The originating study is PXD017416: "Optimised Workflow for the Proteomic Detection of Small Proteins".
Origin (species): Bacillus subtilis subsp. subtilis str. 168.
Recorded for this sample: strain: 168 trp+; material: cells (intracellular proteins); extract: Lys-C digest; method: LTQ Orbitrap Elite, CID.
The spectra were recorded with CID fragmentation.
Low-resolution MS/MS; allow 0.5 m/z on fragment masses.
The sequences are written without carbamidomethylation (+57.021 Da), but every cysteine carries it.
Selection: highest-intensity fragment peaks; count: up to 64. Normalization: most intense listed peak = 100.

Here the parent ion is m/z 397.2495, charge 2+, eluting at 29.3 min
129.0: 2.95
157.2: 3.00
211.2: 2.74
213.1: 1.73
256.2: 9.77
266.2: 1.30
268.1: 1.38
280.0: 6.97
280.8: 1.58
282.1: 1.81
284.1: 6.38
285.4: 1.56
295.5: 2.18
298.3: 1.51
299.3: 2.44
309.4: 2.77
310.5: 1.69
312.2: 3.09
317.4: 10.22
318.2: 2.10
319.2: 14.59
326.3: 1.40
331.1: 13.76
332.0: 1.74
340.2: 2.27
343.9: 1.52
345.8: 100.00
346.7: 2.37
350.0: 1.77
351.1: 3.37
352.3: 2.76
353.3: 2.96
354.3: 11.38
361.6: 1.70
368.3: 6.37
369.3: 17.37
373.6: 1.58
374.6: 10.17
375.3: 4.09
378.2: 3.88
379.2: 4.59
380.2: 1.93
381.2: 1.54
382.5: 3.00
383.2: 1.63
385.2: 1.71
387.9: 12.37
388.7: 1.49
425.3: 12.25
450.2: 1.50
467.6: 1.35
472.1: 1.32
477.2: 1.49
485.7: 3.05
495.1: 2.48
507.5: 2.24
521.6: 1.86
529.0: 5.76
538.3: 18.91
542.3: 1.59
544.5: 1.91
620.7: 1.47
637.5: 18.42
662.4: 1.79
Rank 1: GVVIGHVL - very strong
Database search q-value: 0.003 | From protein: Phenylalanine--tRNA ligase beta subunit (pheT, P17922) | Protein's organism: Bacillus subtilis | Observed mass: 792.484 Da | Peptide ends: one end was not made by the enzyme | Order not shown by the fragments: G1-V2, H6-L8
Fragment ions: 538.3 -> y5, 637.5 -> y6, 369.3 -> b4, 319.2 -> y6²⁺, 425.3 -> y4, 256.2 -> b3, 368.3 -> y3, 157.2 -> b2, 129.0 -> a2